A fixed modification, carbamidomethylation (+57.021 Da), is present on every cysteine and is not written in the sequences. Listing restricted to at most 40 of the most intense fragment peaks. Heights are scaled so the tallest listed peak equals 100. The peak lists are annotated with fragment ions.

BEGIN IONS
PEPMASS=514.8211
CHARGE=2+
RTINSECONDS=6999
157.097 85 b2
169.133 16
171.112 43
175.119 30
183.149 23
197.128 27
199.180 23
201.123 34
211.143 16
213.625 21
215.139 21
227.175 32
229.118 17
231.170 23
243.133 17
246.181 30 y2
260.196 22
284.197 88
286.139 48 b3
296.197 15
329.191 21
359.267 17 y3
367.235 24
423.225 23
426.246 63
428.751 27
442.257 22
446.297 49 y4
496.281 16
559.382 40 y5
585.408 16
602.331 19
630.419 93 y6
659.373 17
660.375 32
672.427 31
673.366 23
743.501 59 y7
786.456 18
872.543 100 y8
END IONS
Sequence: GVELALSIVK
Conf.: 99%
Other candidates: n/a
PTMs: none
Molecular formula: C47H85N11O14
Monoisotopic mass: 1027.6277 Da
Precursor mass error: -0.1 ppm
Backbone bonds with an ion: 7 of 9
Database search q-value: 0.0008
Precursor neutral mass: 1027.628 Da
Cleavage: one end was not made by the enzyme
Order not shown by the fragments: G1-V2, V9-K10

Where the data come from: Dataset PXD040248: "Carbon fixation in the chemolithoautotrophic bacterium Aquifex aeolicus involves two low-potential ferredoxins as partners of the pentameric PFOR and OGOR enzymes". In terms of species, the sample is from Aquifex aeolicus. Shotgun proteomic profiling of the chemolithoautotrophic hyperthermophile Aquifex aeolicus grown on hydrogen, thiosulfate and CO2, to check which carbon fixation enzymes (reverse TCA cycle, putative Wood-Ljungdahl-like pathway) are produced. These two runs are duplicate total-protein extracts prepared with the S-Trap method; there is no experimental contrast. Experimental condition: strain: VF5; material: cells; medium: SME mineral medium with thiosulfate under H2/CO2; time: late exponential phase; extract: total protein extract (5% SDS), S-Trap digestion. Proteolysis was carried out with trypsin. Run on Q Exactive, fragmented with HCD.